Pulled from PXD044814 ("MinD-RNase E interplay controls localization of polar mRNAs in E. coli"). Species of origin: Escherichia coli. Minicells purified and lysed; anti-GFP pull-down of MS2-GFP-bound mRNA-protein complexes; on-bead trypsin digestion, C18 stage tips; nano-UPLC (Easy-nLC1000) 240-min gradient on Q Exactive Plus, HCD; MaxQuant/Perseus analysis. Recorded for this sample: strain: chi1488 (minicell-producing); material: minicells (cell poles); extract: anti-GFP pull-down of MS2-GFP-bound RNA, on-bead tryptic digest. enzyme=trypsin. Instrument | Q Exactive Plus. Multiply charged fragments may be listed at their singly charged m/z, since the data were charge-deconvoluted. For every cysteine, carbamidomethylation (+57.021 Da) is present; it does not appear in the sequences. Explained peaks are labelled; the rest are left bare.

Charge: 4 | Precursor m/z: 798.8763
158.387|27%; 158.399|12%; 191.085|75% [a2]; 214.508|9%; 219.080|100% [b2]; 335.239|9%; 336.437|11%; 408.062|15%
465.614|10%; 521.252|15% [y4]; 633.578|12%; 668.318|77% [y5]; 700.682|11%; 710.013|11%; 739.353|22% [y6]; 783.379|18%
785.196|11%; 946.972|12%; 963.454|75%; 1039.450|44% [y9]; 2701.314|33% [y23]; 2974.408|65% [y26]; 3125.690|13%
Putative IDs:
1) M[Oxidation]ASGEPLNDDDRKPWLQALNDAAFAM[Oxidation]QR (toss-up)